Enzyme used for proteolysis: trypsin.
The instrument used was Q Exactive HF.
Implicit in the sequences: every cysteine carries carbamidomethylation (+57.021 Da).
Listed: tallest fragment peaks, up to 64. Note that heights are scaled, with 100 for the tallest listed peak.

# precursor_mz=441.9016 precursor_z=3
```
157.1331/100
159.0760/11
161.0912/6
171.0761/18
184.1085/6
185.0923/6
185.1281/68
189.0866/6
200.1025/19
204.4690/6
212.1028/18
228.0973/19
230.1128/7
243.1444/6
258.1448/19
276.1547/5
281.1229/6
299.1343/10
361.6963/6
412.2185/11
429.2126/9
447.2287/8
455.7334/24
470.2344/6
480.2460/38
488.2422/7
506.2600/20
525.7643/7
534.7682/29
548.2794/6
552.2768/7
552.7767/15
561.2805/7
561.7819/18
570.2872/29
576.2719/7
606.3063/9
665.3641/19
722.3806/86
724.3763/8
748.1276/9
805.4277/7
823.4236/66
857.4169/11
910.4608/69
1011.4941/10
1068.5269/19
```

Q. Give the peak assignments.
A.
y2 +EK	276.1547
y4 +GF	480.2460
y6 +GK	665.3641
y7 +G	722.3806
y7^2+	361.6963
y8 +T	823.4236
y8^2+	412.2185
y9 +S	910.4608
y9^2+	455.7334
y10^2+ +T	506.2600
y11 +G	1068.5269
y11^2+	534.7682
y12^2+ +A	570.2872
b2 +LA	185.1281
y2-18	258.1448
y11-18^2+	525.7643
y12-18^2+	561.2805
a2	157.1331
int. GT	159.0760
int. TS-28	161.0912
int. TS-18	171.0761
int. TS	189.0866
int. AAG	200.1025
int. AGT-18	212.1028
int. AGT	230.1128
int. GGK	243.1444

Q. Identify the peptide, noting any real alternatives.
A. LAAGTSTGGKGFEK (0.99)

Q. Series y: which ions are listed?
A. y2, y4, y6, y7, y8, y9, y10, y11 and y12.

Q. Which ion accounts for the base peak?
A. The peak at m/z 157.1331 is assigned to a2, which represents the first 2 residues (LA), charge 1+, minus CO.

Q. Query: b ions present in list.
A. b2.